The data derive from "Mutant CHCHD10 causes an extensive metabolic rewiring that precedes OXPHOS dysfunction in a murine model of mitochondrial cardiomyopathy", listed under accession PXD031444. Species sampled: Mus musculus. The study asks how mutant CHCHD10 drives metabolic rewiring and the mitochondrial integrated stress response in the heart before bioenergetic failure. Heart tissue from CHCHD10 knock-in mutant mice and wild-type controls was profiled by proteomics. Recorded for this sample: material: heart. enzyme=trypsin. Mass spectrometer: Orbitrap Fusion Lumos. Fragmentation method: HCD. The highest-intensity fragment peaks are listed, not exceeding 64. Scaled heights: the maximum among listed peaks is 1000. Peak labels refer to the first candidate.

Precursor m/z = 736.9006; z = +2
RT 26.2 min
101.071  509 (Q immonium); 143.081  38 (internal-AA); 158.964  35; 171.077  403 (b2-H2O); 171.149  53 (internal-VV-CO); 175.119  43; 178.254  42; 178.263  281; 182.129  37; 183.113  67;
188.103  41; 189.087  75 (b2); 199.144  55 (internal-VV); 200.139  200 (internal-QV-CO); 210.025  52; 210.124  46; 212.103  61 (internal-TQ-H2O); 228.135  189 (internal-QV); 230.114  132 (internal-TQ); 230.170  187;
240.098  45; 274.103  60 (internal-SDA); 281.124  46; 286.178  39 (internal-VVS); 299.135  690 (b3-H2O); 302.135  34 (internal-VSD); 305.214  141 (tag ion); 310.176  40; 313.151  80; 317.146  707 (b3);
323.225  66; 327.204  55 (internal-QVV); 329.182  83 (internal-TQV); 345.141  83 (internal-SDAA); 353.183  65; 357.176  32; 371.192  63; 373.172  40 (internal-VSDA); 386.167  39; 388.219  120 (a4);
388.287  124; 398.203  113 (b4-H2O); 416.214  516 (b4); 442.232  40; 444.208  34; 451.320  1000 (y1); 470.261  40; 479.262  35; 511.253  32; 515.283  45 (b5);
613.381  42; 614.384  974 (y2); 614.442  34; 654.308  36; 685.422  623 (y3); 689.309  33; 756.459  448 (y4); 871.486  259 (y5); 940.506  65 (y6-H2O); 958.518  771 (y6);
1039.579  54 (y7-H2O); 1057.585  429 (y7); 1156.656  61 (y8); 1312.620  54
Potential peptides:
- STQVVSDAAYK(tmtpro): firm
Mods: a TMTpro tag on K11
Formula: C58[13C]7H106N14[15N]2O22
Error: +1.6 ppm
Bonds covered: 9 of 10
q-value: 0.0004
Order not fixed by the main ion series: S1-T2